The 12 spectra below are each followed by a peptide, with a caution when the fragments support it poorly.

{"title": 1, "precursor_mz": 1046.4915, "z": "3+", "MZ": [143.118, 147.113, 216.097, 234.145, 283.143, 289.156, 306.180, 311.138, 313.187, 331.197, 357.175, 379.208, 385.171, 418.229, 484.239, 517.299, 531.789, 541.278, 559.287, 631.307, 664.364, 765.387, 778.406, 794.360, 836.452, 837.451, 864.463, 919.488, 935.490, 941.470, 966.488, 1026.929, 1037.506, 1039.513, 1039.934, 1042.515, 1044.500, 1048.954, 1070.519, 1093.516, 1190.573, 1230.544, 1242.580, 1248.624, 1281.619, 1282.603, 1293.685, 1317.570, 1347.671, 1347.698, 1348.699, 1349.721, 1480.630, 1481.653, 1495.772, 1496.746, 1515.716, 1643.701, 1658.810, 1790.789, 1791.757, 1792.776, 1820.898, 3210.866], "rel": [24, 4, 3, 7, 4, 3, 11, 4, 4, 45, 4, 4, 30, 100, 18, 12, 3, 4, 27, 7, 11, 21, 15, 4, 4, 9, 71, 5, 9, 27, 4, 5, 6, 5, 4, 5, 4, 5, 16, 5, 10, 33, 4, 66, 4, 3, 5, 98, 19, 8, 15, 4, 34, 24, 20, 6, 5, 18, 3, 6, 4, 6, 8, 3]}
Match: YK[Methyl]PFSQVPTGEVFYYSC[Carbamidomethyl]EYNFVSPSK
Posterior probability: 90%
Identified fragments:
418.229 → y4
1317.570 → y11
864.463 → b7
1248.624 → b11
331.197 → y3
1480.630 → y12
1230.544 → y10
385.171 → int PTGE
559.287 → int PFSQV
941.470 → y8
765.387 → b6
484.239 → int PTGEV
1643.701 → y13
1070.519 → y9
778.406 → y7
517.299 → y5
664.364 → y6
306.180 → b2
1820.898 → b15
1347.698 → b12
234.145 → y2
631.307 → int PTGEVF
1790.789 → y14
147.113 → y1
283.143 → int FY-CO
313.187 → y3-H2O
311.138 → int FY
216.097 → int SQ
531.789 → b9^2
289.156 → b2-NH3

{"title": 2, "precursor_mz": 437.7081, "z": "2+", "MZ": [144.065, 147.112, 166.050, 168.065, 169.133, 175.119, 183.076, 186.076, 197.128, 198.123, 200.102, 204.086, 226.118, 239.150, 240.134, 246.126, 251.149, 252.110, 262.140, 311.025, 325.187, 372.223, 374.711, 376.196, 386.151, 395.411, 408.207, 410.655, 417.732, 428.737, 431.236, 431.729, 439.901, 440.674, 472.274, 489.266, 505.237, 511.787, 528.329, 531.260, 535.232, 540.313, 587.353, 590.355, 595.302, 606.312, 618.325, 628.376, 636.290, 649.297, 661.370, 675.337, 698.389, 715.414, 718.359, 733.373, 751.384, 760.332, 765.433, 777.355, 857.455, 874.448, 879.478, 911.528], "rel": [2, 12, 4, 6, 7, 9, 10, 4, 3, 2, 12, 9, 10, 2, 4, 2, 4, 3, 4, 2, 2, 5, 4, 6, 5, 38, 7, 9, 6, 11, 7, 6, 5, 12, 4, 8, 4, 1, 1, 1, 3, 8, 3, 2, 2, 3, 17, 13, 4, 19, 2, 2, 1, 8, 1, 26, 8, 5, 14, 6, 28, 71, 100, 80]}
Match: PQC[Carbamidomethyl]PSGTK
Posterior probability: 55%
Lower-ranked matches: anything else (45%)
Identified fragments:
649.297 → y6
147.112 → y1
226.118 → b2
489.266 → y5
777.355 → y7
760.332 → y7-NH3
386.151 → b3
198.123 → a2

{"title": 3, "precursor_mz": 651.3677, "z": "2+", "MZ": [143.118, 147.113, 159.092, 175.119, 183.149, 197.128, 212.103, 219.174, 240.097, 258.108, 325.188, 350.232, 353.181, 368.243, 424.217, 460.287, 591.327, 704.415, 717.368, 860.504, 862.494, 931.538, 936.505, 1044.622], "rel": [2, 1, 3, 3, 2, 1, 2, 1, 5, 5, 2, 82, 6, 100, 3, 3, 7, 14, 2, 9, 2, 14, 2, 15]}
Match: EQLAK[Formyl]LMATLR
Posterior probability: 90%
Identified fragments:
1044.622 → y9
704.415 → y6
931.538 → y8
860.504 → y7
591.327 → y5
353.181 → b3-H2O
240.097 → b2-H2O
258.108 → b2
175.119 → y1
460.287 → y4
424.217 → b4-H2O

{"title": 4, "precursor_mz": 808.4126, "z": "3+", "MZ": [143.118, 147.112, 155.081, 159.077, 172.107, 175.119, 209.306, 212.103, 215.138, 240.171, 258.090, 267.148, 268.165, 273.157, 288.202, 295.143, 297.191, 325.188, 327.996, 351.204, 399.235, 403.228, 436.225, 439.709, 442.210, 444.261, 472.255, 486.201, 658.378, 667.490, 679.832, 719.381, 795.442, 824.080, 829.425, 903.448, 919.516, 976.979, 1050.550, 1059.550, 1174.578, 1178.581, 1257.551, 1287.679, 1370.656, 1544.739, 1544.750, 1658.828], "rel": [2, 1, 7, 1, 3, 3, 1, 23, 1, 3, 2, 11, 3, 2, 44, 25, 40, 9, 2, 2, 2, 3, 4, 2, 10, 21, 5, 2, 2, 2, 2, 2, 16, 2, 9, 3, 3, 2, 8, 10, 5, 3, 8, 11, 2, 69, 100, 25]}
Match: GPGLFFFLPC[Carbamidomethyl]LDTYHK[Formyl]VDLR
Posterior probability: 90%
Identified fragments:
1544.750 → y12
288.202 → y2
297.191 → a4
295.143 → int FF
212.103 → b3
444.261 → a5
795.442 → y6
267.148 → int FF-CO
1287.679 → y10
1059.550 → y8
442.210 → int FFF
325.188 → b4
829.425 → y13^2
155.081 → b2
472.255 → b5
1174.578 → y9
175.119 → y1
403.228 → y3
268.165 → int PGL
486.201 → int PC[Carbamidomethyl]LD
658.378 → y5
258.090 → int PC[Carbamidomethyl]

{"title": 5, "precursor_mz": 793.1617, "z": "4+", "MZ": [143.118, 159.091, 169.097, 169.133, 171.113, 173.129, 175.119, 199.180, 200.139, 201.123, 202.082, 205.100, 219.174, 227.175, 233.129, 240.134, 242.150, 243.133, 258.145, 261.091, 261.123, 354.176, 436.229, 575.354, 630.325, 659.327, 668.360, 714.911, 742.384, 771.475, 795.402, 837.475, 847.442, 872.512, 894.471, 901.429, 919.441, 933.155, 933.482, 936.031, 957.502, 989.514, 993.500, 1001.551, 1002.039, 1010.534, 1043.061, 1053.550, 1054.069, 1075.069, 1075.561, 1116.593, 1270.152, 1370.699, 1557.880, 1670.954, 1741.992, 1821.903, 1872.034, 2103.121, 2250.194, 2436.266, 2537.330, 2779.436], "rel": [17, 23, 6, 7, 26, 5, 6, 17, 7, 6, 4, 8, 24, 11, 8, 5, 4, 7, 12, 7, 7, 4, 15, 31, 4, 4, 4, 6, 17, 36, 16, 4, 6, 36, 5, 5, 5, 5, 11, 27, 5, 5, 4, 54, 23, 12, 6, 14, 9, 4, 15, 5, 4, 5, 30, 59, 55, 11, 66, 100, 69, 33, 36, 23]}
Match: VASNPYTWFTMEALEETWRNLQKIIK selected as M+1
Posterior probability: 99%
Identified fragments:
2103.121 → y17
2250.194 → y18
1670.954 → y13
1741.992 → y14
1001.551 → y16^2
2537.330 → y20
2436.266 → y19
1557.880 → y12
936.031 → y15^2
171.113 → b2
159.091 → imm W
2779.436 → y22-H2O
143.118 → a2
199.180 → int II-CO
258.145 → b3
933.482 → y22^3 isotope
227.175 → int II
233.129 → int PY-CO
261.091 → int ME
261.123 → int PY
243.133 → int LE
1043.061 → y17-H2O^2
714.911 → y11^2
933.155 → y22^3
1116.593 → y18-H2O^2
240.134 → b3-H2O
901.429 → b8-H2O
919.441 → b8
242.150 → int LQ
354.176 → b4-H2O
202.082 → int SN

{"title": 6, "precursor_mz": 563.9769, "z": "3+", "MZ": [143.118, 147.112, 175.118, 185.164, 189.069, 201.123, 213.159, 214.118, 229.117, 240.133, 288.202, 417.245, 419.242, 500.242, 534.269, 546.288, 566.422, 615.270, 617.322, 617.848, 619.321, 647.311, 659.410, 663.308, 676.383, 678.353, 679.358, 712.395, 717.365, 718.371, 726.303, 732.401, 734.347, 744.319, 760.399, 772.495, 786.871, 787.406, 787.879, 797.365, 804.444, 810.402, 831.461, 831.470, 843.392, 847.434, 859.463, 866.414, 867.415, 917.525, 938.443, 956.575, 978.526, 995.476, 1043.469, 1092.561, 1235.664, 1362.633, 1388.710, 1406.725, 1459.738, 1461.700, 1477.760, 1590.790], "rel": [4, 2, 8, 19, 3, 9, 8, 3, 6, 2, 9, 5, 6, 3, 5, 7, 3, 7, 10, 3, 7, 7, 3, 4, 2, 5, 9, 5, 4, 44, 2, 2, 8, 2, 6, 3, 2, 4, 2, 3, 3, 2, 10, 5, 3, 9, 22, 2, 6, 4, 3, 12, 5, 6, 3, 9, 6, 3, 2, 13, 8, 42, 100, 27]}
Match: VLAGDK[Methyl]NFITAEELR
Posterior probability: 85%
Lower-ranked matches: anything else (15%)
Identified fragments:
1477.760 → y13
718.371 → y6
859.463 → b8
185.164 → a2
1406.725 → y12
831.461 → y7
617.322 → y5
288.202 → y2
1092.561 → y9
175.118 → y1
1459.738 → y13-H2O
213.159 → b2
546.288 → y4
978.526 → y8
712.395 → b7
417.245 → y3
831.470 → a8
787.406 → y14-NH3^2
617.848 → y10^2
1388.710 → y12-H2O

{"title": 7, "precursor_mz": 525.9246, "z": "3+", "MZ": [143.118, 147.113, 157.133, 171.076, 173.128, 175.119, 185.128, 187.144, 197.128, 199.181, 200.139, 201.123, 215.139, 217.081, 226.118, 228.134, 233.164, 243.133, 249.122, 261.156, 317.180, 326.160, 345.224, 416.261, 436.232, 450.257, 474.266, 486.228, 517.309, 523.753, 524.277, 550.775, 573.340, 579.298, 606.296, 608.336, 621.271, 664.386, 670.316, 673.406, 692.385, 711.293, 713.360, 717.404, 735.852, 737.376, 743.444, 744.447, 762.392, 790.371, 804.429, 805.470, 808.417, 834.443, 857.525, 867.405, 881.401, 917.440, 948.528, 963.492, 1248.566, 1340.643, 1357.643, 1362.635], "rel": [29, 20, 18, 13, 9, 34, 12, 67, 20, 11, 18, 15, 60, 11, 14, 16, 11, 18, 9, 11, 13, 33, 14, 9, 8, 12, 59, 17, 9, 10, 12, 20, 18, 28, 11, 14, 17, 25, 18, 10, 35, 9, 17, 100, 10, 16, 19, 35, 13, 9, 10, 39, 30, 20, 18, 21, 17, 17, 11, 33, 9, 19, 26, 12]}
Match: K[Formyl]GPQGYGFNLHSDK
Posterior probability: 40%
Lower-ranked matches: anything else (60%)
Identified fragments:
147.113 → y1
486.228 → y4
713.360 → y6
917.440 → y8
1362.635 → y12
1248.566 → y11-NH3

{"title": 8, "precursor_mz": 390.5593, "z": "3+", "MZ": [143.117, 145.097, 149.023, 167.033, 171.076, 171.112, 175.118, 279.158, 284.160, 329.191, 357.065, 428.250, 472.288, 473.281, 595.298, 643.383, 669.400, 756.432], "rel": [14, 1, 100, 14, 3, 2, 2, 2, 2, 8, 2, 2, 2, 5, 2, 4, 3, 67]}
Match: GLSGVP[Oxidation]GIKGP[Oxidation]R
Posterior probability: 75%
Lower-ranked matches: anything else (25%)
Identified fragments:
756.432 → y7
143.117 → a2
473.281 → y4
643.383 → y6
171.076 → int P[Oxidation]G
428.250 → y8^2
171.112 → b2
284.160 → int P[Oxidation]GI
175.118 → y1

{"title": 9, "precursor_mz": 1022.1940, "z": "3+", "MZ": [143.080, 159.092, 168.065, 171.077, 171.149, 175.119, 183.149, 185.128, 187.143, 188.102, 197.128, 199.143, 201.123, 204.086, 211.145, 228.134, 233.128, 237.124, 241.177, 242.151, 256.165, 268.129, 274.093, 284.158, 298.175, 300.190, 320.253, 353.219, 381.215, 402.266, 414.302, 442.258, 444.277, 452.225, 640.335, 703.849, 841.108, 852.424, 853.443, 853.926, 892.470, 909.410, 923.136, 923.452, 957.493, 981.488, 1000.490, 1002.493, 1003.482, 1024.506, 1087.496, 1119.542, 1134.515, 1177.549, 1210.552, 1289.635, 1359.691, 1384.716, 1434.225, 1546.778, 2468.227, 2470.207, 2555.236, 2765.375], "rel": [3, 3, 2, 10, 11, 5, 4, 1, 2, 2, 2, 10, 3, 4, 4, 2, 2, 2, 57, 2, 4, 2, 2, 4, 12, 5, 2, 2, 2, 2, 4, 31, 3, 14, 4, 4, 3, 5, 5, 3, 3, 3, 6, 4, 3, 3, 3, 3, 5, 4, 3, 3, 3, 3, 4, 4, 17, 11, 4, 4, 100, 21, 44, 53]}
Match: not identified

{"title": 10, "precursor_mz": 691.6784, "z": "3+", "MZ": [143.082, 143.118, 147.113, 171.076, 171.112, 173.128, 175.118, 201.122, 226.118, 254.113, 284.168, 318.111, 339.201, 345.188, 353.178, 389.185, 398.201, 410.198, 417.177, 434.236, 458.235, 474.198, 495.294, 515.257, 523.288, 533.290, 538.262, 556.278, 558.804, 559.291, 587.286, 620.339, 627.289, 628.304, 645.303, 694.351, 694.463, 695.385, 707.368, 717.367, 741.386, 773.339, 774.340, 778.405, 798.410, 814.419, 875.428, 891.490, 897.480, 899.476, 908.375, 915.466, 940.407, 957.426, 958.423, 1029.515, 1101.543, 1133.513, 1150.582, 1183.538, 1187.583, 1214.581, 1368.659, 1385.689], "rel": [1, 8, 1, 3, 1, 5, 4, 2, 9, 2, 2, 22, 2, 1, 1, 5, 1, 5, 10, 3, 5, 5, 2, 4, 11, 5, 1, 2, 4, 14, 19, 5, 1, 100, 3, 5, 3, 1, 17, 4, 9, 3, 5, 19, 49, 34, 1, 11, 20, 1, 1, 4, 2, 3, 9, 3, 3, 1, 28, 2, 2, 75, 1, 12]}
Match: KANNSQ[Deamidated]EPSPQLASSVASTR
Posterior probability: 50%
Lower-ranked matches: KANN[Deamidated]SQEPSPQLASSVASTR (15%); KAN[Deamidated]NSQEPSPQLASSVASTR (15%); anything else (20%)
The site of the modification is ambiguous.
Identified fragments, assuming the first:
778.405 → y8
587.286 → y17^3
707.368 → y7
891.490 → y9
620.339 → y6
515.257 → b5
175.118 → y1
558.804 → y11^2
434.236 → y4
773.339 → b7
957.426 → b9
940.407 → b9-NH3
345.188 → y3-H2O

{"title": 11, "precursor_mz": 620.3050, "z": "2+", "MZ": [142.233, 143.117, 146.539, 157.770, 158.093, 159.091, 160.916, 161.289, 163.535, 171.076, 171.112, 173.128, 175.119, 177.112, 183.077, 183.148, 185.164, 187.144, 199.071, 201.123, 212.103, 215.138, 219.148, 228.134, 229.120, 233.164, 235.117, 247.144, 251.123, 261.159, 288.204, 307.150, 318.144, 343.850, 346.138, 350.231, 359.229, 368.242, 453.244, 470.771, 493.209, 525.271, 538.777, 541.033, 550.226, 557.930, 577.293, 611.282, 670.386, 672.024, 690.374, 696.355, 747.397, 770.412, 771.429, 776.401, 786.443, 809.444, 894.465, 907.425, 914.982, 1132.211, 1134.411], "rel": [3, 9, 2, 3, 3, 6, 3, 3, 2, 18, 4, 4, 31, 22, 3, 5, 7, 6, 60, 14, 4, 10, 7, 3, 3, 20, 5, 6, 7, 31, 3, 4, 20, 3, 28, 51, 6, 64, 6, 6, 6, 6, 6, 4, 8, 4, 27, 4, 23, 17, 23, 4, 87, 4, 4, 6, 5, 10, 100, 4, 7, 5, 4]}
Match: [Delta:H(2)C(2)]-DGFFGLSISDR
Posterior probability: 85%
Lower-ranked matches: anything else (15%)
Identified fragments:
894.465 → y8
747.397 → y7
199.071 → b2
175.119 → y1
346.138 → b3
577.293 → y5
690.374 → y6
318.144 → a3
171.076 → a2
201.123 → int LS
143.117 → int GL-CO
550.226 → b5
493.209 → b4
173.128 → int LS-CO
171.112 → int GL
158.093 → y1-NH3

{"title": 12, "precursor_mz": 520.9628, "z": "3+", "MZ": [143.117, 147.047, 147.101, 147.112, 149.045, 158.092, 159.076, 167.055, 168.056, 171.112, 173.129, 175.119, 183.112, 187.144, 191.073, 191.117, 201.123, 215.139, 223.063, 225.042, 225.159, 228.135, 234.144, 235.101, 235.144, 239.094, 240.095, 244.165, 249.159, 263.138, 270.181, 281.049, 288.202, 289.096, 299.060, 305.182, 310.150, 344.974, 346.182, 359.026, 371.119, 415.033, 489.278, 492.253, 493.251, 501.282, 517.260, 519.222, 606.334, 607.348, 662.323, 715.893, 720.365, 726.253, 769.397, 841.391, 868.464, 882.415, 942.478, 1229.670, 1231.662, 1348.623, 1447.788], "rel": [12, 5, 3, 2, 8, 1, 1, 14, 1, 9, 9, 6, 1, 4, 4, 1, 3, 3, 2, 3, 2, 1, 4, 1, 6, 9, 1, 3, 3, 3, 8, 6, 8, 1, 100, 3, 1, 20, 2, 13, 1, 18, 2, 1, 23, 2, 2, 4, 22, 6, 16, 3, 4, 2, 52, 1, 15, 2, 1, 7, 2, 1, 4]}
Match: no peptide assigned

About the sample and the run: Source species: Homo sapiens. Observational proteomic study comparing podocyte proteins in laser-microdissected glomeruli from kidney biopsies of adults with minimal change disease and primary focal segmental glomerulosclerosis against membranous nephropathy (proteinuric control) and time-zero kidney transplant biopsies (nonproteinuric control). Each case was processed and analysed separately by label-free LC-MS/MS. Digestion protease: trypsin. These spectra were measured on Q Exactive.